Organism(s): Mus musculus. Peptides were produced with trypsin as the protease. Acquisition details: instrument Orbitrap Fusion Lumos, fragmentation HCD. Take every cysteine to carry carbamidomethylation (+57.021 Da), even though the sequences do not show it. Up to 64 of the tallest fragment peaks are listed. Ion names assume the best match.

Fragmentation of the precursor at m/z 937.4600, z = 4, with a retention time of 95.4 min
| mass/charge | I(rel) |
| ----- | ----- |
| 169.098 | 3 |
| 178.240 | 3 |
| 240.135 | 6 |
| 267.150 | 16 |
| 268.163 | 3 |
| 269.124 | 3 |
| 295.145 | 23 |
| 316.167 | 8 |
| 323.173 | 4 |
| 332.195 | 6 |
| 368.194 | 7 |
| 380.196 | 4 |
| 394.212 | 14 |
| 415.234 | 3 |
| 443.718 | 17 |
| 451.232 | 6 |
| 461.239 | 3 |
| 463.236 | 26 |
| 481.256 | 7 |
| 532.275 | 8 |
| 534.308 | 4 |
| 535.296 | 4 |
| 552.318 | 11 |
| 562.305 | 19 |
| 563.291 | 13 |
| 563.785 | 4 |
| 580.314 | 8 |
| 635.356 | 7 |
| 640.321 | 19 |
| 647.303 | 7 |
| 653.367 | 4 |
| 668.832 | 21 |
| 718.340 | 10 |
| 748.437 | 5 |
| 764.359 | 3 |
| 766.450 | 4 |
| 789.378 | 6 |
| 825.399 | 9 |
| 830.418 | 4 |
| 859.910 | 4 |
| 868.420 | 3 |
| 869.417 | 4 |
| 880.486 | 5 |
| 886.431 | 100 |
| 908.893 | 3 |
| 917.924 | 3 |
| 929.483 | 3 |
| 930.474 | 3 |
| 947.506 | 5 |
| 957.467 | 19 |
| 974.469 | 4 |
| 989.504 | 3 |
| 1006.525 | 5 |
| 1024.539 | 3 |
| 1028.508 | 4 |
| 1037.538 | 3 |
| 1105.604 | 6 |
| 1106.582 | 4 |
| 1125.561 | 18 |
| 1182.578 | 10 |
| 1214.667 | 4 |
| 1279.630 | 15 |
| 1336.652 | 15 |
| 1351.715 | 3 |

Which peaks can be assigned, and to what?
332.195 y3, 461.239 y4, 532.275 y5, 647.303 y6, 718.340 y7, 789.378 y8, 886.431 y9, 443.718 y9^2+, 957.467 y10, 1028.508 y11, 1125.561 y12, 563.291 y12^2+, 1182.578 y13, 1279.630 y14, 640.321 y14^2+, 1336.652 y15, 668.832 y15^2+, 825.399 y18^2+, 908.893 y19^2+, 295.145 b2, 394.212 b3, 580.314 b5, 947.506 b9, 868.420 y9-H2O, 859.910 y19-H3PO4^2+, 463.236 b4-H2O, 562.305 b5-H2O, 830.418 b8-H2O, 929.483 b9-H2O, 930.474 b9-NH3, 1214.667 b12-H2O, 267.150 a2, 552.318 a5, 169.098 int(PA), 240.135 int(PAA), 269.124 int(PGN), 323.173 int(PGPA), 368.194 int(VPGN), 869.417 y9-H2O M+1

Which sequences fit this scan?
FFVSVPGNVLATLNGSVLDS(+79.97)PSEGPGPAAPAADAEGQK, probability 0.95